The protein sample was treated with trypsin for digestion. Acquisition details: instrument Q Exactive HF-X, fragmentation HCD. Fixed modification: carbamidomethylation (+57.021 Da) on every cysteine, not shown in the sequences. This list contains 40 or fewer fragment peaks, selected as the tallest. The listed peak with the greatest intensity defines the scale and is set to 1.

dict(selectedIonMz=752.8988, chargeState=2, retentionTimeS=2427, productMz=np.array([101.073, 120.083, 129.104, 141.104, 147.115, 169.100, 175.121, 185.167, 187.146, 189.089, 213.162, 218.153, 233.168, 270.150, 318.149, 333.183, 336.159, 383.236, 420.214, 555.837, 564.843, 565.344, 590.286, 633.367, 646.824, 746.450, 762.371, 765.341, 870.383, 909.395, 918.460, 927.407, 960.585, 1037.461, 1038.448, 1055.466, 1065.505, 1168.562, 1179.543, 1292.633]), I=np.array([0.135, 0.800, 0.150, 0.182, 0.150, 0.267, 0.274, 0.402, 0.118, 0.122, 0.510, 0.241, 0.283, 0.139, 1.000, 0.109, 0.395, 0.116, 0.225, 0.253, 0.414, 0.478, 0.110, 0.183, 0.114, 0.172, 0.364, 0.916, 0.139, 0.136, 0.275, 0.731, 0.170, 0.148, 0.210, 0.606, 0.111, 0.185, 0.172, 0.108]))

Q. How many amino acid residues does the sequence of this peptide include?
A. 15 residues long.

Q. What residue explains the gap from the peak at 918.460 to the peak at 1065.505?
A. It works out to 147.045, which fits methionine (M) with oxidation (residue mass 147.035).

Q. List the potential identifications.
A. IVINM[Oxidation]GVGDAVSN[Deamidated]AK (99%)

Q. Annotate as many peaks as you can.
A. 213.162 (b2), 185.167 (a2), 762.371 (y8), 918.460 (y10), 218.153 (y2), 420.214 (y4), 1179.543 (y12), 147.115 (y1), 129.104 (y1-18), 646.824 (y13^2+), 1065.505 (y11), 590.286 (y12^2+), 333.183 (y3), 1292.633 (y13)

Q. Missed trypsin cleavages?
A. It has none.

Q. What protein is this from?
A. Large ribosomal subunit protein uL5 (rplE, A0A2R7ZU81, Carnobacterium divergens), residues 34 to 48 (other genes whose proteins hold it: 1).